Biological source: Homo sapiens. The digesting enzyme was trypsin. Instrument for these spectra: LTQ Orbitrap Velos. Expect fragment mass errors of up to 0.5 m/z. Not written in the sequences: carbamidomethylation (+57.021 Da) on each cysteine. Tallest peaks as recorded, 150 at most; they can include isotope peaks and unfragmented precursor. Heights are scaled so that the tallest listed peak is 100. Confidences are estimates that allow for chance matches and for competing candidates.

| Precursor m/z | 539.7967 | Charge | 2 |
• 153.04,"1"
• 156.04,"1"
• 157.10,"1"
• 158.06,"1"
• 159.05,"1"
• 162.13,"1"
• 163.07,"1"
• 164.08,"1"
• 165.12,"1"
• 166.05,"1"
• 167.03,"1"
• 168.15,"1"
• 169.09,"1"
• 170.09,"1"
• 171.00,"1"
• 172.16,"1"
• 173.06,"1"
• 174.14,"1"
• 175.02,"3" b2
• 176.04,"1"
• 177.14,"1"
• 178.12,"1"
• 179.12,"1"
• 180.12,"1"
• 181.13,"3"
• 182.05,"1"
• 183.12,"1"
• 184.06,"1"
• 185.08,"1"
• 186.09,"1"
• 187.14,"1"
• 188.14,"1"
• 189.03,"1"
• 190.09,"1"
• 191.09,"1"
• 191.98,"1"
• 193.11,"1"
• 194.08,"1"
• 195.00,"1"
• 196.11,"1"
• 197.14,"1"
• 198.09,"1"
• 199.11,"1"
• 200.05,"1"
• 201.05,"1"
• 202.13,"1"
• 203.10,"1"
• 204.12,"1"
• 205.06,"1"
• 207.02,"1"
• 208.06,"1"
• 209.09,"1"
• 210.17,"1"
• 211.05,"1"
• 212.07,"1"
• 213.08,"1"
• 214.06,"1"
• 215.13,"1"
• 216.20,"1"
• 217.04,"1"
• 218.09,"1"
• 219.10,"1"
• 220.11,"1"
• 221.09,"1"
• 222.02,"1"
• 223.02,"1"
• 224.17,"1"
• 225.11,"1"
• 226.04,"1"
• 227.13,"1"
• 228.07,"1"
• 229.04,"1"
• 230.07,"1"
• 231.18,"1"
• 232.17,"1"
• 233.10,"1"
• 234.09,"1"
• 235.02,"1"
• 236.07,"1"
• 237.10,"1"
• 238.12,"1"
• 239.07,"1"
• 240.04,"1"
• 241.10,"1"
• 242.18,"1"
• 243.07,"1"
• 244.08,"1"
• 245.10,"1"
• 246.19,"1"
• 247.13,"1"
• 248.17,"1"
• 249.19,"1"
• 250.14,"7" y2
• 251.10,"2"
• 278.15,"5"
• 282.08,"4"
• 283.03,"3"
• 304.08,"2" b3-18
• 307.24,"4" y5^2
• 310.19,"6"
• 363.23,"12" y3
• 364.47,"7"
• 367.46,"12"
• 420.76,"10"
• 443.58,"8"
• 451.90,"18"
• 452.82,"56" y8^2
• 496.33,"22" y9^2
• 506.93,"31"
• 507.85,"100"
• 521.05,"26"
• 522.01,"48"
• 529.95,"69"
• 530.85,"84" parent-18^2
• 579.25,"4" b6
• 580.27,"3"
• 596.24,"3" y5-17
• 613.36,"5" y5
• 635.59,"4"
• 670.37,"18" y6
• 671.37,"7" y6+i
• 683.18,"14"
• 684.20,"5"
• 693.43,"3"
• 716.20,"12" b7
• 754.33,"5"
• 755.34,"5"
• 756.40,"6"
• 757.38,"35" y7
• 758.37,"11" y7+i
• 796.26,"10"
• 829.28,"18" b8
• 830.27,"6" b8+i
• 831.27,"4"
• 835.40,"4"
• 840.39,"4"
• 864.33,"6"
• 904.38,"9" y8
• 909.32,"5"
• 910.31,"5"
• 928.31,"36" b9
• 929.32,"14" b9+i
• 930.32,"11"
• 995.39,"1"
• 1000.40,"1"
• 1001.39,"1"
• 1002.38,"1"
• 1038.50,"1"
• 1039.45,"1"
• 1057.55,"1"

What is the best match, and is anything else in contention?
SSM[Oxidation]SGLHLVK[Label:2H(4)] (confidence 0.99)

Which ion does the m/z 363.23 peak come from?
Assignment for m/z 363.23: y3, i.e. the last 3 residues (LVK), charge 1+.